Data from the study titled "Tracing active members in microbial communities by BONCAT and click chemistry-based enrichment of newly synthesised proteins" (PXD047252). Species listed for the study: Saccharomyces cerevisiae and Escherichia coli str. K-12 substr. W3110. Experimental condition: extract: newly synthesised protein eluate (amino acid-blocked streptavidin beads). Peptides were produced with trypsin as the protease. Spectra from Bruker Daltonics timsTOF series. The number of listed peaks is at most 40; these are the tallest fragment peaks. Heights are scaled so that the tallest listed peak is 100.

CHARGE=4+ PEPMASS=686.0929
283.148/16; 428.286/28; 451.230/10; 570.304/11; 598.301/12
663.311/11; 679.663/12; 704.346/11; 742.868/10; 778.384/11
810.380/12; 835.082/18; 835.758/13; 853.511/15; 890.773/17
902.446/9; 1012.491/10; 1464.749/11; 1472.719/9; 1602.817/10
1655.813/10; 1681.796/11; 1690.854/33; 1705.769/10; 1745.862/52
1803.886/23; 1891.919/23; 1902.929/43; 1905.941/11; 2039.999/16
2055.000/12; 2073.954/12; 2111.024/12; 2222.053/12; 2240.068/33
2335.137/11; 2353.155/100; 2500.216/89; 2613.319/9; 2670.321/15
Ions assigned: 428.286 -> y4; 853.511 -> y9; 1464.749 -> y14; 1690.854 -> y16; 1902.929 -> y18; 2039.999 -> y19; 2111.024 -> y20; 704.346 -> y20+++; 2240.068 -> y21; 2353.155 -> y22; 2500.216 -> y23; 2613.319 -> y24; 2670.321 -> y25; 890.773 -> y25+++; 2222.053 -> y21-H2O; 2335.137 -> y22-H2O; 451.230 -> int IEAH
Peptide: AGLFIEAHPDPEHAKC(cam)DGPSALPLAK [high]
PTMs: carbamidomethylation on C16
Formula: C122H189N33O37S
Protein match: 2-dehydro-3-deoxyphosphooctonate aldolase (kdsA, Q8XDE7)
Neutral mass: 2740.342 Da